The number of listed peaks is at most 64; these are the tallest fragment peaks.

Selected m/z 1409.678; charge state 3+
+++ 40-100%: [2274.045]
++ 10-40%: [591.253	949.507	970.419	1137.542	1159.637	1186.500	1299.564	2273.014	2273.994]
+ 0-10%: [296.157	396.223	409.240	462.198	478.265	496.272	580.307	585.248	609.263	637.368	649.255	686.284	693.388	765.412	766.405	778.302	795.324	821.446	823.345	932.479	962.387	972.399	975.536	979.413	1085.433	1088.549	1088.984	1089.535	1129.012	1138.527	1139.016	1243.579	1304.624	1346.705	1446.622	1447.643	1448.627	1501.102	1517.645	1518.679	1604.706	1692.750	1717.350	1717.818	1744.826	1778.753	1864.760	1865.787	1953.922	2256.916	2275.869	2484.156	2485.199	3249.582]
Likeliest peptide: EAFNFGEPSPQGLLQQPIPPTISSSSAFITDFHTSC(cam)YR
ID confidence: 90%
Also possible: none close
PTMs: carbamidomethylation on C36 | Theoretical neutral mass: 4226.0055 Da | Share of listed intensity explained: 61% | Backbone bonds with an ion: 19 of 37 | Observed mass: 4226.012 Da | Order not shown by the fragments: E1-N4, G6-E7, P8-S9, P10-Q16, P17-I18, P20-I22, S35-R38
Fragment matches:
| m/z | ion |
|---|---|
| 585.25 | y4 |
| 686.28 | y5 |
| 823.35 | y6 |
| 970.42 | y7 |
| 1085.43 | y8 |
| 1186.50 | y9 |
| 1299.56 | y10 |
| 1446.62 | y11 |
| 1517.65 | y12 |
| 1604.71 | y13 |
| 1778.75 | y15 |
| 1865.79 | y16 |
| 1088.98 | y19 2+ |
| 2274.05 | y20 |
| 1137.54 | y20 2+ |
| 2484.16 | y22 |
| 462.20 | b4 |
| 609.26 | b5 |
| 795.32 | b7 |
| 979.41 | b9 |
| 1953.92 | b18 |
| 1129.01 | y20-NH3 2+ |
| 591.25 | b5-H2O |
| 649.26 | b6-NH3 |
| 778.30 | b7-NH3 |
| 962.39 | b9-NH3 |
| 296.16 | int PPT |
| 396.22 | int PQGL |
| 409.24 | int IPPT |
| 496.27 | int PPTIS |
| 580.31 | int PSPQGL |

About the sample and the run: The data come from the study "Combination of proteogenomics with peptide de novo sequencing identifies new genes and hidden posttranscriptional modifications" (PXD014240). The sample is from Sordaria macrospora. Experimental condition: strain: R19027 (wild type); genotype: wild type; genome: PRJNA391581; material: mycelium; time: 7 days; medium: BMM liquid medium; method: trypsin digestion, pH 8. Protease used: trypsin.